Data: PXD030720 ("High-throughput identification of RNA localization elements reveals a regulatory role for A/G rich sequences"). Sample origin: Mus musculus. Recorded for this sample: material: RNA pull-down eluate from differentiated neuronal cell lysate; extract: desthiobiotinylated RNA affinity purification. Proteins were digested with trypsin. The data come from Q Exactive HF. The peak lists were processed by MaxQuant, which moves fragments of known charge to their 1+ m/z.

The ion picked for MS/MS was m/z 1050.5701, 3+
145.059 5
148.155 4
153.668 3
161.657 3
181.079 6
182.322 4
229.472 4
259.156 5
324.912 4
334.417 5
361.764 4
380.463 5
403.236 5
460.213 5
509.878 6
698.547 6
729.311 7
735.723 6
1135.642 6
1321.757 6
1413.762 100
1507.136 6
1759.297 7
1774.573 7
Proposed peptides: unidentified
Measured neutral mass: 3148.688 Da